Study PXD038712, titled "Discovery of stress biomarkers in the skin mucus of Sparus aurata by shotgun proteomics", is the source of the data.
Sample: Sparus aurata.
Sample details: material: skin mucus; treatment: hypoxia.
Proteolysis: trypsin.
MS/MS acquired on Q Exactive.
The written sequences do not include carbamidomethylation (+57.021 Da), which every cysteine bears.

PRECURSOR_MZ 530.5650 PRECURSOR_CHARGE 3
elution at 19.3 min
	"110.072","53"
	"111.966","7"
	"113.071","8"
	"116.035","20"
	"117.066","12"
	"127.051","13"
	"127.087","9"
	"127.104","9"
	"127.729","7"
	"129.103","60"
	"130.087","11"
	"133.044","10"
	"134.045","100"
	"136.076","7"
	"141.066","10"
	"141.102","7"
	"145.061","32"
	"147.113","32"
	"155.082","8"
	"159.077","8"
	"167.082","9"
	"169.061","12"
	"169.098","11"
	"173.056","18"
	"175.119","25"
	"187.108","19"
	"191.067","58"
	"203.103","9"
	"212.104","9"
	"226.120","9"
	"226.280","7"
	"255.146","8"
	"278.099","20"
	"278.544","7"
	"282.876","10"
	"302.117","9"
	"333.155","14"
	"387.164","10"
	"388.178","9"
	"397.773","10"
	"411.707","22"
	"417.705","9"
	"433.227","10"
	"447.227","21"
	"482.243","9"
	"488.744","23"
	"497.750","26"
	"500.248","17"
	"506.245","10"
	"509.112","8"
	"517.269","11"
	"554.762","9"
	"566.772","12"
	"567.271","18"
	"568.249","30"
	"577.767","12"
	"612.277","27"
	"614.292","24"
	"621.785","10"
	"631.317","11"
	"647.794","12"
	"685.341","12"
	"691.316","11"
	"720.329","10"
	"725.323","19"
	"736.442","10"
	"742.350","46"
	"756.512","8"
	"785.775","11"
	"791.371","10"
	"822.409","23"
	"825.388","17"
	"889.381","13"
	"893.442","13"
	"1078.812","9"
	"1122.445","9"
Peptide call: ACRPISHATCSASGD
Estimated probability: 0.99
PTMs: only the fixed ones | Theoretical neutral mass: 1588.6722 Da | Intensity explained: 39% | Bond coverage: 9 of 14 | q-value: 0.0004 | Species: Sparus aurata | Neutral mass: 1588.673 Da | Stretches of unproven order: A1-R3, P4-S6, S11-A12
Peaks accounted for:
ion	m/z
y1	134.045
y2	191.067
y3	278.099
b3	388.178
b6	685.341
b7	822.409
b7++	411.707
b8	893.442
b8++	447.227
b9++	497.750
b10++	577.767
y1-H2O	116.035
y2-H2O	173.056
b9-H2O++	488.744
b11-H2O++	612.277
b12-H2O++	647.794
b13-H2O++	691.316
immonium H	110.072
immonium C(cam)	133.044